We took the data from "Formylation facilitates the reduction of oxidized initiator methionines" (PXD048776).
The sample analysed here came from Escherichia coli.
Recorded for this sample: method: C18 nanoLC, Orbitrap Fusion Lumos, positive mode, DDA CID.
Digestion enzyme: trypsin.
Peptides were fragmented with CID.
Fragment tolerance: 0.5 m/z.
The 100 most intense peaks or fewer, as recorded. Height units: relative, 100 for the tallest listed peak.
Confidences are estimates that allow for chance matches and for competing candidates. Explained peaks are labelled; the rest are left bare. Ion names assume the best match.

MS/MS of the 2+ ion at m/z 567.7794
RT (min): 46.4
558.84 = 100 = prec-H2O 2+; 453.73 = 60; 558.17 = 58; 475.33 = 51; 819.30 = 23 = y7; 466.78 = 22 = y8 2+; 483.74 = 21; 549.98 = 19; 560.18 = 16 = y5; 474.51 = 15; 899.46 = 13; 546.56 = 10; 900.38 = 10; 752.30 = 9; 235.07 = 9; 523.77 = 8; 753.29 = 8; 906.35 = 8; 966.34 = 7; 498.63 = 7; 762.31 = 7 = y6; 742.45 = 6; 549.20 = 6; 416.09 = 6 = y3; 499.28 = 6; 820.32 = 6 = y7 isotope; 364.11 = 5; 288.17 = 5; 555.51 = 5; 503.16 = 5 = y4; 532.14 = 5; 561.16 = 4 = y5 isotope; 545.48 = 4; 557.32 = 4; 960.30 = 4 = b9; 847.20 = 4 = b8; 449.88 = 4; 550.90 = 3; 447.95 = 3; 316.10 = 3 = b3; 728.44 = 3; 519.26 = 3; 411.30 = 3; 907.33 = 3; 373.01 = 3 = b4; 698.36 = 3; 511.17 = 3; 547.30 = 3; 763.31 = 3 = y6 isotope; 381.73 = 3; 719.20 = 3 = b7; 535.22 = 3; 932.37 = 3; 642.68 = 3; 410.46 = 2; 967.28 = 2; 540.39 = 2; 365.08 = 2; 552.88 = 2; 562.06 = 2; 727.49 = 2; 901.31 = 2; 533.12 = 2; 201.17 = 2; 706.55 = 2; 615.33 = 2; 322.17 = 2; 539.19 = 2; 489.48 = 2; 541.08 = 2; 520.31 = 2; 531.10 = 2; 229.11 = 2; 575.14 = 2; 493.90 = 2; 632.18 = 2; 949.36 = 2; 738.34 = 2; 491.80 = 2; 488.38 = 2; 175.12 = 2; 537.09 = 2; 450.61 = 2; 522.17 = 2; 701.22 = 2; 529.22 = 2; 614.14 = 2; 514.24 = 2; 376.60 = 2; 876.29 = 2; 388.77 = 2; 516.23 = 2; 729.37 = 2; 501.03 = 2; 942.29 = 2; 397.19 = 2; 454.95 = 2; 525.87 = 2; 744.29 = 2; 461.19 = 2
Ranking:
- SDIGW[Oxidation]GSQIR | high
Elemental formula: C48H75N15O17 | Matched intensity: 30% | Bonds covered: 8 of 9 | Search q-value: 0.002 | Protein: Peptide chain release factor 2 (prfB, P66024) | Protein positions: 315-324 | Taxon: Escherichia coli | Order not shown by the fragments: S1-D2